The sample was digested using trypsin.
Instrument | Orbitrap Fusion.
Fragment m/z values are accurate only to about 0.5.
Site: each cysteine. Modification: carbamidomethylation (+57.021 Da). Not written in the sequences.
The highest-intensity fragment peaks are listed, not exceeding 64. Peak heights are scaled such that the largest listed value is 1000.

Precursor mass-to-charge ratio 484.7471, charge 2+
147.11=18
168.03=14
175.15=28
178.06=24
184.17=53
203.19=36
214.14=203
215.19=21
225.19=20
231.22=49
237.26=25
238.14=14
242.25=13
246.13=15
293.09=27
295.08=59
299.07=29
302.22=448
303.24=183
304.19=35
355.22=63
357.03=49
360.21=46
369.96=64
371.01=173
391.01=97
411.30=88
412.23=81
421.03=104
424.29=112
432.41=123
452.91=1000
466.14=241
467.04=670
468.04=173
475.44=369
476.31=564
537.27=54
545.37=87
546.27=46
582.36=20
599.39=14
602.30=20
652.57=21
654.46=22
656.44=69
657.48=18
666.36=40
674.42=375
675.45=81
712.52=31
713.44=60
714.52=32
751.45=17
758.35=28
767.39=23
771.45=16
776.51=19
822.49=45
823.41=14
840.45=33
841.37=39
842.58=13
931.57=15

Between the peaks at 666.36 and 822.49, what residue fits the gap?
The gap equals 156.13 and corresponds to arginine (R), which has a residue mass of 156.10.

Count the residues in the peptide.
7 residues long.

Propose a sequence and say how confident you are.
FM[+15.9949]ELERK
Assignment confidence: secure

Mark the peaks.
147.11 -> y1, 295.08 -> b2, 303.24 -> y2, 411.30 -> y6²⁺, 424.29 -> b3, 432.41 -> y3, 475.44 -> p-H2O²⁺, 537.27 -> b4, 545.37 -> y4, 656.44 -> y5-H2O, 657.48 -> y5-H2O iso1, 666.36 -> b5, 674.42 -> y5, 675.45 -> y5 iso1, 822.49 -> b6, 823.41 -> b6 iso1

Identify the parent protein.
SWI/SNF complex subunit SWI3 (SWI3, P32591), residues 707 to 713.

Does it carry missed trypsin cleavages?
1 altogether: after R6.